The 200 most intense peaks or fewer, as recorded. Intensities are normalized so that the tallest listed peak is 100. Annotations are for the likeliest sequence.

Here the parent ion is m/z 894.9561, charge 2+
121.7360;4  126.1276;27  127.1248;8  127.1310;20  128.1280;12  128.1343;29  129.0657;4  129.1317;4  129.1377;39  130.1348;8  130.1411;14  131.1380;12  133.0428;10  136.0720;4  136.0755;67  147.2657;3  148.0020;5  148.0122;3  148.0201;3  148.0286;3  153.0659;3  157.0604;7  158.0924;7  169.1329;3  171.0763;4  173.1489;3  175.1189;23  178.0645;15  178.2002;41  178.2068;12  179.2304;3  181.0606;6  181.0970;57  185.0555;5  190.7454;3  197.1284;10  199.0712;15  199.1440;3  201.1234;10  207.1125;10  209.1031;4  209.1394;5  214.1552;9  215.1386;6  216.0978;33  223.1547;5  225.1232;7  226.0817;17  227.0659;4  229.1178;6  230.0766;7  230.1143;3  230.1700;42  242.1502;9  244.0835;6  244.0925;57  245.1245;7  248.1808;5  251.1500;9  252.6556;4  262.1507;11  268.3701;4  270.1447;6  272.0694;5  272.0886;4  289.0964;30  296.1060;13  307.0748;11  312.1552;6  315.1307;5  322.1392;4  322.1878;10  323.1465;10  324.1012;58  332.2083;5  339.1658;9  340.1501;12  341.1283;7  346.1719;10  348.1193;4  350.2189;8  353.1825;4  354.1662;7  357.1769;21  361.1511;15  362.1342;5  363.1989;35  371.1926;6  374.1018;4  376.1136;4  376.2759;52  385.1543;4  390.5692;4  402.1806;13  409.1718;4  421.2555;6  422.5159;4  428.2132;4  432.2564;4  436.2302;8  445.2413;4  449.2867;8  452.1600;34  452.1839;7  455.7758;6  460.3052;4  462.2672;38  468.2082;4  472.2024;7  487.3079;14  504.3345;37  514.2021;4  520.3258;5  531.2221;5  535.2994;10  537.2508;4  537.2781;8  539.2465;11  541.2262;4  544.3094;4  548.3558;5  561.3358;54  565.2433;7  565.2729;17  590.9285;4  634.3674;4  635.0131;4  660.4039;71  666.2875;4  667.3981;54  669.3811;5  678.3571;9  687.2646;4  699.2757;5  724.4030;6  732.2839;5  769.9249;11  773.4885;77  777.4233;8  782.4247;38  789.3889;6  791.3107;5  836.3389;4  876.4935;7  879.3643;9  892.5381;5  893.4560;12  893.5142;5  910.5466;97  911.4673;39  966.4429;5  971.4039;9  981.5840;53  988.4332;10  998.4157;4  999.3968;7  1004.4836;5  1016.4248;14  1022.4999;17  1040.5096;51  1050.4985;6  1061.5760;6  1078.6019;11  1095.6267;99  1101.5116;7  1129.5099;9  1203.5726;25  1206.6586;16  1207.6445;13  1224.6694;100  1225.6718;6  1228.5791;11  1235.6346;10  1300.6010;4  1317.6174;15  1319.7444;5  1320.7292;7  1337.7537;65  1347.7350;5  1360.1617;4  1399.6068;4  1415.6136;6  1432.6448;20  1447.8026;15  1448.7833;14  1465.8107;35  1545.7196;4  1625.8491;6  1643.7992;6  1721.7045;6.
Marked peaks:
* 126.1276 = reporter ion
* 127.1248 = reporter ion
* 127.1310 = reporter ion
* 128.1280 = reporter ion
* 128.1343 = reporter ion
* 129.1317 = reporter ion
* 129.1377 = reporter ion
* 130.1348 = reporter ion
* 130.1411 = reporter ion
* 131.1380 = reporter ion
* 133.0428 = immonium C(cam)
* 136.0755 = immonium Y
* 158.0924 = y1-NH3
* 175.1189 = y1
* 199.1440 = internal VV
* 201.1234 = internal VT
* 209.1031 = internal AH
* 214.1552 = internal QL-CO
* 216.0978 = internal EN-CO
* 223.1547 = internal HL-CO
* 226.0817 = internal EN-H2O
* 242.1502 = internal QL
* 244.0925 = internal EN
* 245.1245 = y2-NH3
* 251.1500 = internal HL
* 262.1507 = y2
* 289.0964 = internal C[Carbamidomethyl]Q
* 296.1060 = a2
* 315.1307 = internal ENA
* 322.1878 = internal AHL
* 323.1465 = internal NAH
* 324.1012 = b2
* 339.1658 = internal LEN-H2O
* 346.1719 = y3-NH3
* 350.2189 = internal HLV
* 353.1825 = internal QLE-H2O
* 357.1769 = internal LEN
* 363.1989 = y3
* 371.1926 = internal QLE
* 402.1806 = internal C[Carbamidomethyl]QL
* 421.2555 = internal AHLV
* 428.2132 = internal LENA
* 436.2302 = internal NAHL
* 445.2413 = y4-NH3
* 449.2867 = internal HLVV
* 452.1600 = b3
* 455.7758 = y8(2+)
* 462.2672 = y4
* 531.2221 = internal C[Carbamidomethyl]QLE
* 537.2508 = a4
* 544.3094 = y5-NH3
* 561.3358 = y5
* 565.2433 = b4
* 660.4039 = y6
* 669.3811 = y12(2+)
* 724.4030 = y13-H2O(2+)
* 773.4885 = y7
* 879.3643 = b7
* 892.5381 = y8-H2O
* 910.5466 = y8
* 981.5840 = y9
* 988.4332 = a8
* 998.4157 = b8-H2O
* 999.3968 = b8-NH3
* 1016.4248 = b8
* 1078.6019 = y10-NH3
* 1095.6267 = y10
* 1101.5116 = a9
* 1129.5099 = b9
* 1206.6586 = y11-H2O
* 1207.6445 = y11-NH3
* 1224.6694 = y11
* 1225.6718 = y11 13C
* 1228.5791 = b10
* 1319.7444 = y12-H2O
* 1320.7292 = y12-NH3
* 1337.7537 = y12
* 1447.8026 = y13-H2O
* 1448.7833 = y13-NH3
* 1465.8107 = y13
* 1625.8491 = y14
Match: YC[Carbamidomethyl]QLENAHLVVVTSR (confidence 99%)
Molecular formula: C77H125N23O24S; Monoisotopic mass: 1787.8989 Da; Precursor error: -0.7 ppm; Share of listed intensity explained: 61%; Bond coverage: 14 of 14; Source protein: Asialoglycoprotein receptor 1 (Asgr1, P34927); Location: 180-194; Protein's organism: Mus musculus

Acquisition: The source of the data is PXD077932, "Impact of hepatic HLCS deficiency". Sample from Mus musculus. Experimental condition: run type: fraction series; material: liver; genotype: Hlcs floxed; time: 24 h fasted; tmt mix: eGFP-injected control and iCre-injected Hlcs liver knockout; fraction: 22. Proteins were subjected to digestion with trypsin. MS/MS on Orbitrap Fusion Lumos, fragmentation by HCD.